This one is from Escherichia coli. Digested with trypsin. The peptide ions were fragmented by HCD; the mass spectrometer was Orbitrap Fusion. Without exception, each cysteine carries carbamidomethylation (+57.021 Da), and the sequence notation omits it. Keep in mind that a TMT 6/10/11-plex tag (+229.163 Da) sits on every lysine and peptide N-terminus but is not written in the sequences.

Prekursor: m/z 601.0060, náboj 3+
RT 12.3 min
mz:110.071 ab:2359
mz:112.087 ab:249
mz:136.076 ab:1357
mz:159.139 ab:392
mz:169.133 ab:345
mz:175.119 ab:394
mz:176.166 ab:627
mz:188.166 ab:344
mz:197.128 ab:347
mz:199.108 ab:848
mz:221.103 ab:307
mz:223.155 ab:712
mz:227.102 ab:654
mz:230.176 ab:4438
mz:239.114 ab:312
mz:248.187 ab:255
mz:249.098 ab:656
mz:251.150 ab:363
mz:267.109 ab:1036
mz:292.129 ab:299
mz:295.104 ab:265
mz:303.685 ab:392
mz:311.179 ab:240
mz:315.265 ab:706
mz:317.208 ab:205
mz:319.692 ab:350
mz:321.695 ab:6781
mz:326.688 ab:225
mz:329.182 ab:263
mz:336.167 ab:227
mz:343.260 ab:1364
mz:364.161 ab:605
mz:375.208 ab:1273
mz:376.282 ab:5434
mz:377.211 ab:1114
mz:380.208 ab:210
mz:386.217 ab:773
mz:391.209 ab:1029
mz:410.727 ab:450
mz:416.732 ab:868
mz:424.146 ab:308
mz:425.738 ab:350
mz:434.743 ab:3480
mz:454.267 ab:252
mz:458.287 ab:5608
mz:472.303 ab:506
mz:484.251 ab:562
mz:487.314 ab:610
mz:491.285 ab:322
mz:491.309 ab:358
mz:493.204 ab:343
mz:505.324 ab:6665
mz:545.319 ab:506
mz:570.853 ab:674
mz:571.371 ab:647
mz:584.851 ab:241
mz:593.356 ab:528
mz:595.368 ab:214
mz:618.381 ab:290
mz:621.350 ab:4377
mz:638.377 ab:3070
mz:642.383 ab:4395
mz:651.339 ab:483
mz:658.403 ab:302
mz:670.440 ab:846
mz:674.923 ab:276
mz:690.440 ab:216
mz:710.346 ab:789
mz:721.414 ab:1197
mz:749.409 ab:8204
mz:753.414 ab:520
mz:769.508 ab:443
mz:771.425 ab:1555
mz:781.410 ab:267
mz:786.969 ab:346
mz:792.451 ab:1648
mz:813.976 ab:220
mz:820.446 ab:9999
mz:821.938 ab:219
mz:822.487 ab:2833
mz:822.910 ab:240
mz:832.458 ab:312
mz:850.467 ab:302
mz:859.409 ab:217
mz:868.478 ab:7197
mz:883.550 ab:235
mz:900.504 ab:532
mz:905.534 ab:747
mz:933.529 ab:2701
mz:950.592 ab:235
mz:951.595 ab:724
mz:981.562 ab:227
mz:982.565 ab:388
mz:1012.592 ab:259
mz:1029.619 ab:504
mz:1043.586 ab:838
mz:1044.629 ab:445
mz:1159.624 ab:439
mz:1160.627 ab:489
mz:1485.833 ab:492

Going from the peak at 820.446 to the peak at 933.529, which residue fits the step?
Measured gap 113.083 versus residue mass 113.084: a match to leucine or isoleucine (L/I).

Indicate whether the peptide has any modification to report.
Modifications to report: none.

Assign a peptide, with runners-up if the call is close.
IDYQALPEHEK
P(correct): 99%

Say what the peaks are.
{"imm(H)": 110.071, "imm(Y)": 136.076, "internal PE-CO": 199.108, "internal PE": 227.102, "internal EH-CO": 239.114, "internal EH-H2O": 249.098, "internal EH": 267.109, "internal YQ": 292.129, "a1": 315.265, "y3²⁺": 321.695, "b1": 343.260, "internal PEH": 364.161, "y1": 376.282, "y4-H2O²⁺": 377.211, "y4²⁺": 386.217, "y5-H2O²⁺": 425.738, "y5²⁺": 434.743, "b2": 458.287, "y2-H2O": 487.314, "y6²⁺": 491.285, "internal PEHE": 493.204, "y2": 505.324, "a3": 593.356, "b3": 621.350, "y3": 642.383, "a4": 721.414, "b4": 749.409, "y4-H2O": 753.414, "y4": 771.425, "a5": 792.451, "b5": 820.446, "y5-H2O": 850.467, "y5": 868.478, "a6": 905.534, "b6": 933.529, "y6": 981.562, "b8": 1159.624, "b8 13C": 1160.627}